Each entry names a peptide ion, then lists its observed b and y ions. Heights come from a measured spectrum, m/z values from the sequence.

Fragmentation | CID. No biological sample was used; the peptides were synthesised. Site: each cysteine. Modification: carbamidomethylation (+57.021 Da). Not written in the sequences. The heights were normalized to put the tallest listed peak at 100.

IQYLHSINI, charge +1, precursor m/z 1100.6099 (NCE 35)
405.213	9	b3+
518.297	4	b4+
583.320	46	y5+
655.356	63	b5+
696.404	17	y6+
742.388	63	b6+
855.472	100	b7+
859.467	29	y7+
969.515	81	b8+
987.526	14	y8+

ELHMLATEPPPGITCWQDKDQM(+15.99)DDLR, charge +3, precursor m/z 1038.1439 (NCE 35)
380.193	4	b3+
403.230	1	y3+
511.233	3	b4+
608.805	1	b11++
624.317	8	b5+
640.283	1	y10++
693.858	1	b13++
695.354	9	b6+
733.322	2	y11++
793.351	5	y6+
796.402	6	b7+
863.862	2	y13++
908.378	16	y7+
917.437	3	b16++
920.404	1	y14++
925.445	32	b8+
948.914	1	y15++
981.466	4	b17++
997.441	3	y16++
1022.498	4	b9+
1094.494	100	y18++
1151.500	4	y9+
1159.015	4	y19++
1160.541	1	b20++
1209.539	19	y20++
1216.603	2	b11+
1245.057	17	y21++
1279.558	2	y10+
1301.599	5	y22++
1386.709	2	b13+
1413.114	4	b24++
1435.649	2	y24++
1469.656	1	b25++
1487.756	1	b14+

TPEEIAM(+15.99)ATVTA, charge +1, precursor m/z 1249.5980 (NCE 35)
641.314	5	b6+
788.349	7	b7+
859.387	29	b8+
960.434	22	b9+
1059.503	100	b10+
1160.550	39	b11+

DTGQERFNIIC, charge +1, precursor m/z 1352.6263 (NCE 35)
687.306	2	b6+
822.429	10	y6+
948.417	3	b8+
951.472	1	y7+
1061.501	6	b9+
1136.552	5	y9+
1174.585	23	b10+
1237.599	100	y10+

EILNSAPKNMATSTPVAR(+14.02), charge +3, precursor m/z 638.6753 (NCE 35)
189.135	3	y1+
228.650	5	y4++
243.134	6	b2+
260.172	1	y2+
322.690	1	y6++
356.218	3	b3+
359.240	3	y3+
373.214	6	y7++
408.732	1	y8++
427.243	2	b8++
456.293	100	y4+
470.261	6	b4+
474.253	3	y9++
484.264	4	b9++
531.274	4	y10++
549.784	11	b10++
557.341	31	y5+
585.303	28	b11++
595.322	10	y11++
628.330	21	b6+
644.373	14	y6+
679.343	16	b13++
722.882	21	y14++
725.383	3	b7+
729.867	33	b14++
745.420	36	y7+
778.393	8	b15++
779.904	16	y15++
816.457	9	y8+
827.927	12	b16++
836.446	20	y16++
853.478	4	b8+
863.446	6	b17++
892.988	2	y17++
947.498	1	y9+
967.521	1	b9+
1098.561	2	b10+
1169.598	6	b11+
1270.646	2	b12+

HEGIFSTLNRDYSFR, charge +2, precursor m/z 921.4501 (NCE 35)
267.109	1	b2+
322.187	1	y2+
324.130	2	b3+
409.219	5	y3+
437.214	4	b4+
572.283	83	y4+
584.283	4	b5+
635.812	2	b11++
671.315	3	b6+
687.310	7	y5+
703.347	3	y11++
717.344	2	b12++
759.889	3	y12++
760.860	2	b13++
772.362	2	b7+
788.399	91	y13++
834.394	6	b14++
843.411	6	y6+
852.921	5	y14++
885.446	4	b8+
999.489	2	b9+
1070.538	1	y8+
1155.591	6	b10+
1171.585	1	y9+
1258.617	2	y10+
1270.617	100	b11+
1405.686	2	y11+
1433.681	3	b12+
1667.781	11	b14+

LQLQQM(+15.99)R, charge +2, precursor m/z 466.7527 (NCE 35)
175.119	2	y1+
242.150	43	b2+
322.154	5	y2+
346.181	4	y5++
355.234	11	b3+
410.211	9	y6++
450.213	18	y3+
483.293	3	b4+
578.271	25	y4+
611.351	2	b5+
691.356	100	y5+
758.387	1	b6+

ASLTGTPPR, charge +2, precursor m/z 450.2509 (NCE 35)
272.172	6	y2+
369.224	100	y3+
371.216	44	y7++
373.208	56	b4+
430.230	17	b5+
470.272	33	y4+
527.294	94	y5+
531.277	39	b6+
628.341	67	y6+
741.425	6	y7+

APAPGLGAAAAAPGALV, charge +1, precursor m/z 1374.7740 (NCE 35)
456.282	4	y5+
507.293	1	b6+
527.319	2	y6+
564.314	7	b7+
635.351	11	b8+
706.388	15	b9+
777.425	22	b10+
848.462	40	b11+
868.489	2	y11+
919.500	100	b12+
1016.552	2	b13+
1073.574	4	b14+
1135.647	45	y14+
1144.611	21	b15+
1206.684	10	y15+
1257.695	37	b16+
1303.737	2	y16+

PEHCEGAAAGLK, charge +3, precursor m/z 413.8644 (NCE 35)
130.602	7	y2++
147.113	11	y1+
159.113	1	y3++
182.584	3	b3++
194.631	2	y4++
227.103	5	b2+
230.150	5	y5++
260.197	4	y2+
262.600	17	b4++
265.668	5	y6++
294.179	1	y7++
317.218	23	y3+
327.121	79	b5++
355.632	56	b6++
358.701	2	y8++
364.162	40	b3+
388.255	44	y4+
391.150	31	b7++
426.669	15	b8++
438.716	37	y9++
459.293	73	y5+
462.187	8	b9++
490.698	17	b10++
507.245	13	y10++
524.192	10	b4+
530.330	30	y6+
547.240	2	b11++
571.767	9	y11++
587.351	100	y7+
653.235	8	b5+
710.256	12	b6+
716.394	11	y8+
781.293	9	b7+
852.331	3	b8+
876.424	3	y9+
923.368	1	b9+
980.389	9	b10+